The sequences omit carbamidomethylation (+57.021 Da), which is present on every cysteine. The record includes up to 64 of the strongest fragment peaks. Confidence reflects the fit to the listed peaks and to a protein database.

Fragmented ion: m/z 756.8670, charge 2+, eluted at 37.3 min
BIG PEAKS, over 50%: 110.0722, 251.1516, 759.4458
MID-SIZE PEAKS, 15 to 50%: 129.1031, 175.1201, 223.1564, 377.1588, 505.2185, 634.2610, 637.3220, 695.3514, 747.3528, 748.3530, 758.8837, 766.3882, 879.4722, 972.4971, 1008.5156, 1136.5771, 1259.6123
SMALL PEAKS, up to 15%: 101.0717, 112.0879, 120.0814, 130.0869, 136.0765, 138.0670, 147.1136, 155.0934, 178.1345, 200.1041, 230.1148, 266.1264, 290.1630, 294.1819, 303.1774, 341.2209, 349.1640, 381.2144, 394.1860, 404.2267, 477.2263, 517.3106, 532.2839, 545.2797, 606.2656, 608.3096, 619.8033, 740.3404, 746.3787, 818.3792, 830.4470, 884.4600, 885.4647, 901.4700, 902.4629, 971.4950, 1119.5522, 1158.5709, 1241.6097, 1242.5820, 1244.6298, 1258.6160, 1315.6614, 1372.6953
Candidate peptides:
1. (pyro)-QQHQELAYQTQR	very strong, 99%
Formula: C64H97N21O22 | Precursor mass error: +5.1 ppm | Share of listed intensity explained: 53% | Cleavages seen: 10 of 11 | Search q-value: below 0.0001 | Observed mass: 1511.719 Da | Order not fixed by the main ion series: Q1-Q2
Ions assigned: 101.0717 [imm(Q)], 110.0722 [imm(H)], 112.0879 [imm(R-NH3)], 136.0765 [imm(Y)], 175.1201 [y1+], 230.1148 [int QT], 266.1264 [int QH], 303.1774 [y2+], 349.1640 [a3+], 377.1588 [b3+], 394.1860 [int QHQ], 404.2267 [y3+], 477.2263 [a4+], 505.2185 [b4+], 532.2839 [y4+], 606.2656 [a5+], 634.2610 [b5+], 637.3220 [y10++], 695.3514 [y5+], 747.3528 [b6+], 748.3530 [p-NH3++], 766.3882 [y6+], 818.3792 [b7+], 879.4722 [y7+], 1008.5156 [y8+], 1119.5522 [y9-NH3+], 1136.5771 [y9+]

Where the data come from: Sample source (organism): Candida albicans. The peptides result from digestion with trypsin. Fragment spectra were generated by HCD and measured on LTQ Orbitrap Elite.